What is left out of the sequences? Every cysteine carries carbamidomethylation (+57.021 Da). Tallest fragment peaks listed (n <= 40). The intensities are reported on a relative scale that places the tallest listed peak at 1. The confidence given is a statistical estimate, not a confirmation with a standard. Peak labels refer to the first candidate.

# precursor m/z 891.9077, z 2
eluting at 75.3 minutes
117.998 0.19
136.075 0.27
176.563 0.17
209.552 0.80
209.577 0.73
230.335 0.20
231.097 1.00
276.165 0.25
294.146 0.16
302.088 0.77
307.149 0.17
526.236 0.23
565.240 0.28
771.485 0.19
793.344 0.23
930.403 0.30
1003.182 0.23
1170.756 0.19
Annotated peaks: 276.165: y2 +TR, 565.240: y4 +CE, 793.344: y6 +LD, 930.403: y7 +H, 526.236: b5, 136.075: imm Y
Top hit: GFYGTIDVHLDCETR, probability 0.90
Mods: only the fixed ones; Chemical formula: C77H115N21O26S; Calculated mass: 1781.8043 Da; Precursor mass error: -1.9 ppm; Backbone bonds with an ion: 5 of 14; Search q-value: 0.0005; Organism: Arabidopsis thaliana; Measured neutral mass: 1781.801 Da; Residues the ladder does not order: G1-T5, I6-V8, L10-D11, C12-E13, T14-R15

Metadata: The sample was taken from Arabidopsis thaliana. Conditions of this sample: strain: Columbia-0; genotype: wild type. The proteins underwent trypsin digestion. MS2 spectra: HCD, acquired on Q Exactive HF.